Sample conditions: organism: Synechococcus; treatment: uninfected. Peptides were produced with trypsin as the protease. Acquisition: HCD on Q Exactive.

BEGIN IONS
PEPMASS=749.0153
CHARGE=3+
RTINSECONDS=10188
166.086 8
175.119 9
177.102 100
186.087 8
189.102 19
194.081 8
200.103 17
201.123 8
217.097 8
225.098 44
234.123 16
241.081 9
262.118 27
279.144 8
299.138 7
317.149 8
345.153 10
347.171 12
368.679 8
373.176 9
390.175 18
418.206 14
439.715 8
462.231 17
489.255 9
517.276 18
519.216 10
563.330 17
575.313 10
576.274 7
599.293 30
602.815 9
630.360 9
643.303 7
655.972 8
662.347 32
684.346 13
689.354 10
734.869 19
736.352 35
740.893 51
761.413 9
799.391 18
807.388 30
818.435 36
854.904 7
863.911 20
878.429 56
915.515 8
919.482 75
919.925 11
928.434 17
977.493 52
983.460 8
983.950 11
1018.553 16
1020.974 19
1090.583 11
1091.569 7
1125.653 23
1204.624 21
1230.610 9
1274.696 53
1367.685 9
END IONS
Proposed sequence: (cam)-FGQEEETYNIVAAHGYFGR
Match confidence: 85%
Other candidates: none
Modified residues: carbamidomethylation on the N-terminus; Precursor mass error: +0.2 ppm; Share of listed intensity explained: 50%; Backbone bonds with an ion: 15 of 18; Precursor neutral mass: 2244.024 Da; Stretches of unproven order: G15-G18
Peak assignments:
177.10 → a1
878.43 → y8
977.49 → y9
736.35 → y6
807.39 → y7
599.29 → y5
262.12 → b2
1204.62 → y11
863.91 → y15(2+)
1020.97 → y18(2+)
734.87 → y13(2+)
390.18 → b3
799.39 → y14(2+)
928.43 → y16(2+)
234.12 → a2
684.35 → y12(2+)
1090.58 → y10
983.95 → y17-17(2+)
919.93 → y16-17(2+)
519.22 → b4
175.12 → y1
602.82 → y11(2+)
1367.69 → y12
489.26 → y9(2+)
439.72 → y8(2+)
368.68 → y6(2+)
186.09 → int(GQ)
983.46 → y17-18(2+)
854.90 → y15-18(2+)